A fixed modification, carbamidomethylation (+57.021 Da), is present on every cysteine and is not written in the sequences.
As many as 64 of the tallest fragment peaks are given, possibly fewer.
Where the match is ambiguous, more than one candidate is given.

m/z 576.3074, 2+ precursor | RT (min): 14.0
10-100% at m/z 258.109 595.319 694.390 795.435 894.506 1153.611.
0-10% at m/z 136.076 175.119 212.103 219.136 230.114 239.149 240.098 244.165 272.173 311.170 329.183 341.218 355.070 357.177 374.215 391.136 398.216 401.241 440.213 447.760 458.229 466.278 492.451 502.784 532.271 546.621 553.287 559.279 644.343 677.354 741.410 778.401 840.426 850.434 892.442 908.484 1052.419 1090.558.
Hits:
* [+27.9949]-TQVTVEYKR	90%
Calculated monoisotopic mass: 1150.5982 Da | Precursor mass error: +1.7 ppm | Share of listed intensity explained: 77% | Protein: S-adenosylmethionine synthase (METM, A8HYU5) | Position in protein: 173-181 | Neutral mass: 1150.600 Da | Order not fixed by the main ion series: T1-Q2, Y7-K8
Peaks accounted for: y1 at 175.119, y3 at 466.278, y4 at 595.319, y5 at 694.390, y6 at 795.435, y6++ at 398.216, y7 at 894.506, y7++ at 447.760, b2 at 258.109, b3 at 357.177, b4 at 458.229, y5-NH3 at 677.354, y6-NH3 at 778.401, y8-H2O++ at 502.784, b2-H2O at 240.098, b4-H2O at 440.213, a2 at 230.114, a3 at 329.183, Y immonium at 136.076

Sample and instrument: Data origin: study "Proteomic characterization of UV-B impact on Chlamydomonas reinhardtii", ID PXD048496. The analysed material came from Chlamydomonas reinhardtii. The sample: material: cells, membrane-enriched pellet; treatment: UV-B; time: 16 h; medium: High Salt Medium. The digest was prepared with trypsin. Mass spectrometer: Q Exactive HF.